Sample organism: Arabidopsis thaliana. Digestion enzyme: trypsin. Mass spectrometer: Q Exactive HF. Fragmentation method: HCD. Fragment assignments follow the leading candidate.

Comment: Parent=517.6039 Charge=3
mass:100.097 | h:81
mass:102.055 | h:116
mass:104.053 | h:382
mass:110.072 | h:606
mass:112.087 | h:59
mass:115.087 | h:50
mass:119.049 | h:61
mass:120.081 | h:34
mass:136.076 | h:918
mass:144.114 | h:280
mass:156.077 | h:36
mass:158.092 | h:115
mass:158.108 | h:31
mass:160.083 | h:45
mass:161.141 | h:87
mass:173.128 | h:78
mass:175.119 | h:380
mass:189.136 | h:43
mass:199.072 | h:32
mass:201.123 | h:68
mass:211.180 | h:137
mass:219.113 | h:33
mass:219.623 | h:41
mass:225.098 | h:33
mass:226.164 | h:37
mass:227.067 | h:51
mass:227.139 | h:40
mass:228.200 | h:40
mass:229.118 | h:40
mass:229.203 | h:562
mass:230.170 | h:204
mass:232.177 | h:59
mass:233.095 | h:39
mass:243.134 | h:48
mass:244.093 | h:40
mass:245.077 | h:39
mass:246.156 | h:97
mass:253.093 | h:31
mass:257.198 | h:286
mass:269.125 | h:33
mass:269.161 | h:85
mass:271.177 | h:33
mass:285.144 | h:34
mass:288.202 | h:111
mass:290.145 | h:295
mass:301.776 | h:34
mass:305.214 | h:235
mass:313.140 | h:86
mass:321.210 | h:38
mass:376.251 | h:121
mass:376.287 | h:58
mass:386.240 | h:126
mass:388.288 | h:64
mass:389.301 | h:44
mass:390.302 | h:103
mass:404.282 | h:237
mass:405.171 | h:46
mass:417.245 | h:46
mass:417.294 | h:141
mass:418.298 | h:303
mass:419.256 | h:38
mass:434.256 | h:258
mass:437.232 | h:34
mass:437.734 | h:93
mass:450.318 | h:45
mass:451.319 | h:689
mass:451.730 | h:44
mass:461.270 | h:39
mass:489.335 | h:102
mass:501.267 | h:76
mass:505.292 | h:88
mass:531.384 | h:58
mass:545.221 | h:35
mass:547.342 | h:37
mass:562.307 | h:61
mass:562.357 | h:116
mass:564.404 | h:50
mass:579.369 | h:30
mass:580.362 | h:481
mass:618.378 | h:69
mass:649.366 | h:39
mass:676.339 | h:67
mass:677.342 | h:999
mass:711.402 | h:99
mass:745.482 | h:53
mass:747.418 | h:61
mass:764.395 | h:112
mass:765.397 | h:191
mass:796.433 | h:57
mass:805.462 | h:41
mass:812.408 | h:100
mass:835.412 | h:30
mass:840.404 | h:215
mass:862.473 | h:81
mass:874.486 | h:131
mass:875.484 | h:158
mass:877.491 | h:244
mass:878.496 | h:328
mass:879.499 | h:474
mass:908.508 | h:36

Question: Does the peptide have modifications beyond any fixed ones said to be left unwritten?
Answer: Yes, report a TMTpro tag on the N-terminus and a TMTpro tag on K8.

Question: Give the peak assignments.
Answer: 451.319 [y1], 226.164 [y1(2+)], 580.362 [y2], 711.402 [y3], 437.734 [y4(2+)], 434.256 [b1], 505.292 [b2], 677.342 [b4], 840.404 [b5], 562.357 [y2-H2O], 812.408 [a5], 244.093 [internal-AGD], 102.055 [imm. E], 104.053 [imm. M], 136.076 [imm. Y], 305.214 [tag ion]

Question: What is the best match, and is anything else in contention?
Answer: (+304.21)-EAGDYMEK(+304.21) (almost certain, 99%)